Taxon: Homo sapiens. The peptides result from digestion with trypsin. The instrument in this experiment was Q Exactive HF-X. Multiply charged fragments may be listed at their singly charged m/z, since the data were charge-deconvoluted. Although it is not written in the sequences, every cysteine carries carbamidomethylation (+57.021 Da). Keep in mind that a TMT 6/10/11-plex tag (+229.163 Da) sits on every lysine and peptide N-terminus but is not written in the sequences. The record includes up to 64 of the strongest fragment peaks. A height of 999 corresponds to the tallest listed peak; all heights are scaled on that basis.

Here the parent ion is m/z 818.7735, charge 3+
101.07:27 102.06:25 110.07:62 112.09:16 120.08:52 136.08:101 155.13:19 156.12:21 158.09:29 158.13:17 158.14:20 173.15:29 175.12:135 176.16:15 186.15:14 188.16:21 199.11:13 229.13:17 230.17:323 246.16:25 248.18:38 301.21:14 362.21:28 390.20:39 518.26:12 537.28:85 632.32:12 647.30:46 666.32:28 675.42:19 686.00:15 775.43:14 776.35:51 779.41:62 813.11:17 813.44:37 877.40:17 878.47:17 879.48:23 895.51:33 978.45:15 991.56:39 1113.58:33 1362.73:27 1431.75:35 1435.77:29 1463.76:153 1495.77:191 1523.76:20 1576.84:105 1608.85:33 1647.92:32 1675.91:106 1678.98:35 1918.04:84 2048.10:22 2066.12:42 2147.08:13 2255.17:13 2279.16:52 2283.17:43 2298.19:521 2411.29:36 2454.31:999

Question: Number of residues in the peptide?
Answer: It contains 16 residues.

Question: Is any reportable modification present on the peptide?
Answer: None to report.

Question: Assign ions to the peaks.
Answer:
| m/z | ion |
|---|---|
| 2454.31 | parent |
| 230.17 | tag ion |
| 1463.76 | b8 |
| 175.12 | y1 |
| 1675.91 | b10 |
| 1576.84 | b9 |
| 136.08 | imm(Y) |
| 537.28 | y4 |
| 1918.04 | b12 |
| 779.41 | y6 |
| 776.35 | b4 |
| 647.30 | b3 |
| 390.20 | b1 |
| 991.56 | y8 |
| 813.44 | parent-NH3³⁺ iso1 |
| 1678.98 | y12 |
| 895.51 | y13-H2O²⁺ |
| 1647.92 | a10 |
| 1435.77 | a8 |
| 158.09 | y1-NH3 |
| 666.32 | y5 |
| 362.21 | a1 |
| 101.07 | imm(Q) |
| 246.16 | y2 |
| 102.06 | imm(E) |
| 2048.10 | y15-NH3 |
| 878.47 | y7 |
| 877.40 | b5 |
| 229.13 | y2-NH3 |
| 813.11 | parent-NH3³⁺ |
| 112.09 | imm(R-NH3) |
| 978.45 | b6 |
| 518.26 | b2 |

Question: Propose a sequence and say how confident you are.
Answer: CQEETTQKLVLEYQAR
Estimated probability: 99%